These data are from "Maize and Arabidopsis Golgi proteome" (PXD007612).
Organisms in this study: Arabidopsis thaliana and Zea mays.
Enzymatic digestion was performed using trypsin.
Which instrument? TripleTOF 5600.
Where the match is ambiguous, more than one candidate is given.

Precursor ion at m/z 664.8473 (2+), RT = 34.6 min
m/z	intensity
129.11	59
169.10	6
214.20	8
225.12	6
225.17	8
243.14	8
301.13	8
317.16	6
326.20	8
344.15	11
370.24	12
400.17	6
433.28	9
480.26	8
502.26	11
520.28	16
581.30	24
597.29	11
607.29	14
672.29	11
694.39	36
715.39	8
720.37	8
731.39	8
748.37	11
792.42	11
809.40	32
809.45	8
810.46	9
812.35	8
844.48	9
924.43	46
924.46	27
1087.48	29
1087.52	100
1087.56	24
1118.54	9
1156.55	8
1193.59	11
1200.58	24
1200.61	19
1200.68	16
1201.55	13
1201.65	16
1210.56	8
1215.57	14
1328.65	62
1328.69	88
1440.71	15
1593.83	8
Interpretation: KLYDDLTTGFR 99%
Elemental formula: C60H93N15O19
Theoretical neutral mass: 1327.6772 Da
Precursor mass error: +2.1 ppm
Backbone bonds with an ion: 7 of 10
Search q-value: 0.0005
Measured neutral mass: 1327.680 Da
Residues whose order the peaks leave open: T8-R11
Annotated peaks: 214.20 (a2), 344.15 (int DDL), 480.26 (y4), 502.26 (b4-H2O), 520.28 (b4), 581.30 (y5), 694.39 (y6), 748.37 (b6), 792.42 (y7-NH3), 809.40 (y7), 924.43 (y8), 1087.52 (y9), 1200.58 (y10), 1328.69 (precursor)